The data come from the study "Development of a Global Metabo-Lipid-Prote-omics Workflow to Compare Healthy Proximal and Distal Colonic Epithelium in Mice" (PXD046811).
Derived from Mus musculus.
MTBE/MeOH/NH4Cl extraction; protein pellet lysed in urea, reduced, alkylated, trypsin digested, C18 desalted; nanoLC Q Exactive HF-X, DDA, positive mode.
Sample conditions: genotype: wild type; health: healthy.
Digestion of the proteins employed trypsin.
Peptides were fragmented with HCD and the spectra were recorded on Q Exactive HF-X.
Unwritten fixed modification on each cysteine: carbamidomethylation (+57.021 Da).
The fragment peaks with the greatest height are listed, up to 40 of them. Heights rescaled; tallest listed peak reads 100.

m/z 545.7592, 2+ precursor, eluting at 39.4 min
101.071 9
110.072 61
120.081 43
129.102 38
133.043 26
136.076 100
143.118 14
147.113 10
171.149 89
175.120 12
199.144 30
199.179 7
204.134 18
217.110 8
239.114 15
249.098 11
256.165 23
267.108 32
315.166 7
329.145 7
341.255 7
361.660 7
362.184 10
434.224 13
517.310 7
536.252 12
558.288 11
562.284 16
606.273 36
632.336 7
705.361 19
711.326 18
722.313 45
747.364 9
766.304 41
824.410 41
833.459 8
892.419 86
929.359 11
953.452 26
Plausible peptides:
* HELGANMYR (near certain)
Elemental formula: C46H71N15O14S; Calculated mass: 1089.5026 Da; Precursor mass error: +1.2 ppm; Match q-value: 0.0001
Assigned peaks: [(110.07, "H immonium"), (136.08, "Y immonium"), (175.12, "y1"), (239.11, "a2"), (249.10, "b2-H2O"), (267.11, "b2"), (362.18, "b3-H2O"), (711.33, "y6"), (824.41, "y7"), (953.45, "y8")]
Further peaks fit a co-eluting peptide: VVGICGTQEK (2+), giving y1 147.11, b2 199.14, b3 256.17, y5 562.28, y6 722.31, y8 892.42